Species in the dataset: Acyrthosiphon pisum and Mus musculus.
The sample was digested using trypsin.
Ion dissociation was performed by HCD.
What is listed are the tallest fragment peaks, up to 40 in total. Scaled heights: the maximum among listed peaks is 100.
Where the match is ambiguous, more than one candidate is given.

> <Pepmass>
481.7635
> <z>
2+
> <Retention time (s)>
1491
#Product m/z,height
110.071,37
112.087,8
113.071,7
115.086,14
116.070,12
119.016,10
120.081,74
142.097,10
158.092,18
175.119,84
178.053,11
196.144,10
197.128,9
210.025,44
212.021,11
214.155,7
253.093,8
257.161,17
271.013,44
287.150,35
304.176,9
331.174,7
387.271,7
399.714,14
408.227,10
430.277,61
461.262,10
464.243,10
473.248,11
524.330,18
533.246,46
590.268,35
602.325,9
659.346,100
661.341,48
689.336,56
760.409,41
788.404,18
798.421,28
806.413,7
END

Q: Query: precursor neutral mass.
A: With 1.00728 as the proton mass, (m/z − 1.00728) × 2 = 961.512 Da.

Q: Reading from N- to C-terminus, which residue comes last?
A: Arginine, written R.

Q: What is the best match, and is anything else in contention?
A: FRGGDGVVR
Confidence: confident

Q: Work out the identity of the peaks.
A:
imm R-NH3: 112.087
imm F: 120.081
y1-NH3: 158.092
y1: 175.119
y2-NH3: 257.161
b2-NH3: 287.150
b2: 304.176
y8-NH3^2+: 399.714
y8^2+: 408.227
y4: 430.277
p-NH3^2+: 473.248
b5: 533.246
b6: 590.268
y6: 602.325
y7: 659.346
a7: 661.341
b7: 689.336
a8: 760.409
b8: 788.404
y8-NH3: 798.421

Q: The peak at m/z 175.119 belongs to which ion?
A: That peak, m/z 175.119, is y1: the last residue (R), charge 1+.

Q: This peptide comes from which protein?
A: 5-oxoprolinase (Oplah, Q8K010, Mus musculus), residues 1174 to 1182.

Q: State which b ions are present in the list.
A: b2, b5, b6, b7 and b8.

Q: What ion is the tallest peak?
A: You are looking at y7 at m/z 659.346, which corresponds to the last 7 residues (GGDGVVR), charge 1+.